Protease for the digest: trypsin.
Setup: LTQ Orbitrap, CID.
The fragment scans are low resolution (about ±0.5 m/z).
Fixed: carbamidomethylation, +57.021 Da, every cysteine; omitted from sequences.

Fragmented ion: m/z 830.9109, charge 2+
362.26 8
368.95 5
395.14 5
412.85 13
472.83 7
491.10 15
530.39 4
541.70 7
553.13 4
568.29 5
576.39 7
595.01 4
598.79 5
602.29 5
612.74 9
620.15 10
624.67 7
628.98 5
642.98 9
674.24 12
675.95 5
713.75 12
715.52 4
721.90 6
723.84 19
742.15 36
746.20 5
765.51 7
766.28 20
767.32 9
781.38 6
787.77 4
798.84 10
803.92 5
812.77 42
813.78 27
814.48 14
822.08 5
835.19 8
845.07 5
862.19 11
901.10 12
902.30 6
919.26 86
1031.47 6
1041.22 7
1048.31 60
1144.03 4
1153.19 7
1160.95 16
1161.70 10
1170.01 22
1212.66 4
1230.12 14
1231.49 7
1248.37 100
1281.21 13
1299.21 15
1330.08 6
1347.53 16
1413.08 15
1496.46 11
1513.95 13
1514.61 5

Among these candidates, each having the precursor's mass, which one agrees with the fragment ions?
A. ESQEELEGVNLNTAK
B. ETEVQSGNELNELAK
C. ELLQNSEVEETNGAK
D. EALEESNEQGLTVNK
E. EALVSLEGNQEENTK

EALVSLEGNQEENTK, option E. Ion matches (b and y): 5 for A, 7 for B, 4 for C, 5 for D and 17 for E.

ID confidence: confident, 99%
Identified fragments: 395.14 [b4-H2O]; 491.10 [y4]; 620.15 [y5]; 624.67 [y11++]; 674.24 [y12++]; 742.15 [b7]; 766.28 [y14++]; 781.38 [b8-H2O]; 862.19 [y7]; 919.26 [y8]; 1041.22 [b10]; 1048.31 [y9]; 1248.37 [y11]; 1347.53 [y12]; 1496.46 [b14-H2O]